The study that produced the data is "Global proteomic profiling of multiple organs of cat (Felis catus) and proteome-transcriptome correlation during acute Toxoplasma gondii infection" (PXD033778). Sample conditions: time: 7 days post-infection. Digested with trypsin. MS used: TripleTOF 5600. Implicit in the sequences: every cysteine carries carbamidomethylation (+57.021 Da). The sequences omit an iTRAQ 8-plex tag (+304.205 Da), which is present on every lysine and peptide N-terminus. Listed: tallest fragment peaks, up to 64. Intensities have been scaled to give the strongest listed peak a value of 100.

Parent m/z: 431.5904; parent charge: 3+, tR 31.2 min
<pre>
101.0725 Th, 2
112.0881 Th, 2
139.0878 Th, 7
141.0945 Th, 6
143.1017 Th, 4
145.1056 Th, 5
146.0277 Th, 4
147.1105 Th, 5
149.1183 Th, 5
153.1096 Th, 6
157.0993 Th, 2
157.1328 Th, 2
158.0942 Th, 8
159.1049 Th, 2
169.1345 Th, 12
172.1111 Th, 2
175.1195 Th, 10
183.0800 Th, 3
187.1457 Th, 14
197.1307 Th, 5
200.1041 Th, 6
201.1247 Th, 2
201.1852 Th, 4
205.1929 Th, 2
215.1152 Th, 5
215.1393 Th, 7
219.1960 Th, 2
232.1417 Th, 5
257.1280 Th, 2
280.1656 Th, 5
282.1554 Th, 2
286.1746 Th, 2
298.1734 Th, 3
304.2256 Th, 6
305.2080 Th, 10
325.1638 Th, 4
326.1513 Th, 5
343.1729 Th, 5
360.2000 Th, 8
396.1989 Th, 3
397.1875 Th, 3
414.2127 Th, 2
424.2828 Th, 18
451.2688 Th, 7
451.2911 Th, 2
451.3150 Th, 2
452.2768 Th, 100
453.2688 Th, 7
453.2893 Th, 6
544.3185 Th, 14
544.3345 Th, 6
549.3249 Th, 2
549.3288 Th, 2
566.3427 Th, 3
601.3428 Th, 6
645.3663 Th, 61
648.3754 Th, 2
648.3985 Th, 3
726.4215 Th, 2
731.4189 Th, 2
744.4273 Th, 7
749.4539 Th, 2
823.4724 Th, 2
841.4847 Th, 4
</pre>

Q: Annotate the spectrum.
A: 175.1195: y1; 232.1417: y2; 360.2000: y3; 544.3185: y5; 645.3663: y6; 744.4273: y7; 841.4847: y8; 452.2768: b1; 549.3288: b2; 648.3985: b3; 749.4539: b4; 158.0942: y1-NH3; 215.1152: y2-NH3; 343.1729: y3-NH3; 414.2127: y4-NH3; 726.4215: y7-H2O; 823.4724: y8-H2O; 424.2828: a1; 200.1041: internal AQ; 201.1247: internal VT; 215.1393: internal TL; 280.1656: internal PVT-H2O; 286.1746: internal TLA; 298.1734: internal PVT; 112.0881: imm(R-NH3)

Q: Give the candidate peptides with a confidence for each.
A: FPVTLAQGR
Probability: 99%

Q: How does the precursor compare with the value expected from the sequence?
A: The error is -4.8 ppm relative to the theoretical m/z of 431.5925.

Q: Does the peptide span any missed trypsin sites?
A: None present.